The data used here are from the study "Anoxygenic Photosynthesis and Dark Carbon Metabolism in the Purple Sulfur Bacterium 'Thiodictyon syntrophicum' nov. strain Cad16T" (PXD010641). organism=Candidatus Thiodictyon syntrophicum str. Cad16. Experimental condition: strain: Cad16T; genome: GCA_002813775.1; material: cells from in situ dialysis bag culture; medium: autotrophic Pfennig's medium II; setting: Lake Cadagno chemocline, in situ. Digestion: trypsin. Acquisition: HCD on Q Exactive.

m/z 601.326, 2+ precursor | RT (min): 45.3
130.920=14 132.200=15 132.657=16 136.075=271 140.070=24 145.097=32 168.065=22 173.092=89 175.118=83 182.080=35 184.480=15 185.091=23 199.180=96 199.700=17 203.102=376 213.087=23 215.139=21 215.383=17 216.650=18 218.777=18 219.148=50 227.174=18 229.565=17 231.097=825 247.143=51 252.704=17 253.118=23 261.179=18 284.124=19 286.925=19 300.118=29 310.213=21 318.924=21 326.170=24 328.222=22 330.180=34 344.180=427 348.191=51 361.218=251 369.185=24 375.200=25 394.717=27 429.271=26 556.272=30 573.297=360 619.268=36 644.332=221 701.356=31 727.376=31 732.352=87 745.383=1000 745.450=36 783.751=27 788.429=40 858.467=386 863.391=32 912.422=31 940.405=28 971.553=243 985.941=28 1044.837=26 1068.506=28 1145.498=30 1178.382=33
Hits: {"TELITAPDSVR": "99%"}
Modified residues: none | Share of listed intensity explained: 77% | Bonds covered: 7 of 10 | Protein: peptidylprolyl isomerase (THSYN_28850, A0A2K8UG46) | Position in protein: 63-73 | Measured neutral mass: 1200.637 Da | Order not shown by the fragments: T1-E2, P7-D8, S9-V10
Matched peaks:
130.920=14[unknown] 132.200=15[unknown] 132.657=16[unknown] 136.075=271[unknown] 140.070=24[unknown] 145.097=32[TA-CO internal] 168.065=22[unknown] 173.092=89[TA internal] 175.118=83[y(1)] 182.080=35[unknown] 184.480=15[unknown] 185.091=23[unknown] 199.180=96[LI-CO internal] 199.700=17[unknown] 203.102=376[a(2)] 213.087=23[b(2)-H2O] 215.139=21[IT internal] 215.383=17[unknown] 216.650=18[unknown] 218.777=18[unknown] 219.148=50[unknown] 227.174=18[LI internal] 229.565=17[unknown] 231.097=825[b(2)] 247.143=51[unknown] 252.704=17[unknown] 253.118=23[unknown] 261.179=18[unknown] 284.124=19[APD internal] 286.925=19[unknown] 300.118=29[PDS internal] 310.213=21[LIT-H2O internal] 318.924=21[unknown] 326.170=24[b(3)-H2O] 328.222=22[LIT internal] 330.180=34[unknown] 344.180=427[b(3)] 348.191=51[unknown] 361.218=251[y(3)] 369.185=24[unknown] 375.200=25[unknown] 394.717=27[unknown] 429.271=26[unknown] 556.272=30[y(5)-NH3] 573.297=360[y(5)] 619.268=36[unknown] 644.332=221[y(6)] 701.356=31[unknown] 727.376=31[y(7)-H2O] 732.352=87[unknown] 745.383=1000[y(7)] 745.450=36[unknown] 783.751=27[unknown] 788.429=40[unknown] 858.467=386[y(8)] 863.391=32[unknown] 912.422=31[unknown] 940.405=28[unknown] 971.553=243[y(9)] 985.941=28[unknown] 1044.837=26[unknown] 1068.506=28[unknown] 1145.498=30[unknown] 1178.382=33[unknown]
Another precursor seems to contribute: RPDGTSYYMLDEEAR (3+), giving b(3) 369.185, y(3) 375.200, y(5) 619.268, y(6) 732.352, y(7) 863.391